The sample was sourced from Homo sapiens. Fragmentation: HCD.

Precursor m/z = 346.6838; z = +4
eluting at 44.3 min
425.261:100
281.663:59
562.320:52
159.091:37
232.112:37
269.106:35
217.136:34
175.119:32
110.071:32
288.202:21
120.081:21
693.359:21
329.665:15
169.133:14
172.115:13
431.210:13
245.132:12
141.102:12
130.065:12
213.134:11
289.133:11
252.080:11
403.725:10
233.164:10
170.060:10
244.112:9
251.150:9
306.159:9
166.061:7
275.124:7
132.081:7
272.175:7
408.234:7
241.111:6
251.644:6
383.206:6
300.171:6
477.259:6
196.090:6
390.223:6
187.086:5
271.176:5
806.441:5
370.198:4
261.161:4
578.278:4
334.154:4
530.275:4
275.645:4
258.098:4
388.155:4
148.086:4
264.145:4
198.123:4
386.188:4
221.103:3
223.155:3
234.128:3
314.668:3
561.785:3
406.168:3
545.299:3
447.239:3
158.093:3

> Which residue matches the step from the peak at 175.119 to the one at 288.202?
A gap of 113.083 fits leucine or isoleucine (L/I), residue mass 113.084.

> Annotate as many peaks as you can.
ion	m/z
y1+	175.119
y2+	288.202
y3+	425.261
y3++	213.134
y4+	562.320
y4++	281.663
y5+	693.359
y6+	806.441
y6++	403.725
y7++	477.259
b2+	245.132
b3+	431.210
b4+	578.278
y1-NH3+	158.093
y2-NH3+	271.176
y3-NH3+	408.234
y8-NH3++	561.785
a2+	217.136
HL-CO internal	223.155
FL-CO internal	233.164
MH-CO internal	241.111
HL internal	251.150
FL internal	261.161
MH internal	269.106
LW-CO internal	272.175
HH internal	275.124
LW internal	300.171
WF-CO internal	306.159
WF internal	334.154
MHH internal	406.168
LWF internal	447.239
Imm-H	110.071
Imm-F	120.081
Imm-W	159.091

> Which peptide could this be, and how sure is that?
MLWFLMHHLR
How sure: 0.99

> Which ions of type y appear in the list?
y1, y2, y3, y4, y5, y6 and y7.

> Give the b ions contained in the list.
b2, b3 and b4.

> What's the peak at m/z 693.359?
At m/z 693.359 the ion is y5+, which denotes the last 5 residues (MHHLR), charge 1+.